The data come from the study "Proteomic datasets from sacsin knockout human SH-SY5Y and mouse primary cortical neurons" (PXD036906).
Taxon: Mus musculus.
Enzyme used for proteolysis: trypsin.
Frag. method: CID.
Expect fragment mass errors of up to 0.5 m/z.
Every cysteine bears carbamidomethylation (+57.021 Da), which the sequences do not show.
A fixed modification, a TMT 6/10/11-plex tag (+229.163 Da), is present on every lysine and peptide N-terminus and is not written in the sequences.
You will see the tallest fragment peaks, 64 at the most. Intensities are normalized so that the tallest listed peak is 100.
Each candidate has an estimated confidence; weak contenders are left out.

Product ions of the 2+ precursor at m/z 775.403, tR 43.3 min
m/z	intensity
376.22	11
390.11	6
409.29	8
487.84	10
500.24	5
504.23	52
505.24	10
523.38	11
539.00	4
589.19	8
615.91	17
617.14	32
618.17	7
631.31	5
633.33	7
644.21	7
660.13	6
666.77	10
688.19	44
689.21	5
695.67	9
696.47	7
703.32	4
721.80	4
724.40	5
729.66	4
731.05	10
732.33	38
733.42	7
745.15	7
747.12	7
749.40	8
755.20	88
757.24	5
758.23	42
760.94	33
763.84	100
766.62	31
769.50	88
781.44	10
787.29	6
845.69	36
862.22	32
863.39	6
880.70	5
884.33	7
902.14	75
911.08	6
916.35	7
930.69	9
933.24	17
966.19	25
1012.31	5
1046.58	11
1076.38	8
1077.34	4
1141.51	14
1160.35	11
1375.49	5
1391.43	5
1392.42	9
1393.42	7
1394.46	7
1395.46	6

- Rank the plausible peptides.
  CNLAPVQEYAR (99%)

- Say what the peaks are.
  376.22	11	unassigned
390.11	6	b1
409.29	8	y3
487.84	10	unassigned
500.24	5	unassigned
504.23	52	b2
505.24	10	b2 13C
523.38	11	unassigned
539.00	4	unassigned
589.19	8	a3
615.91	17	unassigned
617.14	32	b3
618.17	7	b3 13C
631.31	5	unassigned
633.33	7	unassigned
644.21	7	unassigned
660.13	6	a4
666.77	10	unassigned
688.19	44	b4
689.21	5	b4 13C
695.67	9	unassigned
696.47	7	unassigned
703.32	4	unassigned
721.80	4	unassigned
724.40	5	unassigned
729.66	4	unassigned
731.05	10	unassigned
732.33	38	unassigned
733.42	7	unassigned
745.15	7	unassigned
747.12	7	y6-H2O
749.40	8	unassigned
755.20	88	unassigned
757.24	5	a5
758.23	42	unassigned
760.94	33	unassigned
763.84	100	unassigned
766.62	31	p-H2O²⁺
769.50	88	unassigned
781.44	10	unassigned
787.29	6	unassigned
845.69	36	unassigned
862.22	32	y7
863.39	6	y7 13C
880.70	5	unassigned
884.33	7	b6
902.14	75	unassigned
911.08	6	unassigned
916.35	7	y8-NH3
930.69	9	unassigned
933.24	17	y8
966.19	25	unassigned
1012.31	5	b7
1046.58	11	y9
1076.38	8	unassigned
1077.34	4	unassigned
1141.51	14	b8
1160.35	11	y10
1375.49	5	b10
1391.43	5	unassigned
1392.42	9	unassigned
1393.42	7	unassigned
1394.46	7	unassigned
1395.46	6	unassigned

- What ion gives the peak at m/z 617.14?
  At m/z 617.14 the ion is b3, which denotes the first 3 residues (CNL), charge 1+.

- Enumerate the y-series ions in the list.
  y3, y7, y8, y9 and y10.